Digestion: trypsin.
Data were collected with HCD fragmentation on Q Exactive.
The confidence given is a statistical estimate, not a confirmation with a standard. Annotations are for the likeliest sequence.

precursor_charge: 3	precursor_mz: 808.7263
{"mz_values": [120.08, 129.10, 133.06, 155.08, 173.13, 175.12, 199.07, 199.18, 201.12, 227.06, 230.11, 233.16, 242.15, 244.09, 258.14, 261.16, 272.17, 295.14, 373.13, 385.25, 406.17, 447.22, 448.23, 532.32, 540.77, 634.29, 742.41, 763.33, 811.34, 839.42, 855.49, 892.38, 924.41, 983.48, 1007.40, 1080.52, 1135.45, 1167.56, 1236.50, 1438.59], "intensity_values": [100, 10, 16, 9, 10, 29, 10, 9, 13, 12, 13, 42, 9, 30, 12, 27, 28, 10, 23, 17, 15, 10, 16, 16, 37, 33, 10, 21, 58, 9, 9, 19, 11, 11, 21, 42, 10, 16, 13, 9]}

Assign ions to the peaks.
- 120.08: imm. F
- 173.13: internal IS-CO
- 175.12: y1
- 201.12: internal IS
- 230.11: internal TQ
- 233.16: a2
- 244.09: internal QD
- 261.16: b2
- 373.13: internal QDE
- 447.22: b4
- 448.23: y3
- 634.29: y5
- 742.41: b7-H2O
- 763.33: y6
- 855.49: b8-H2O
- 892.38: y7
- 1007.40: y8
- 1135.45: y9
- 1236.50: y10
- 1438.59: y12

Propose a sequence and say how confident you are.
FLADIISILAMTQDEEGEC[Carbamidomethyl]LR
Confidence: 90%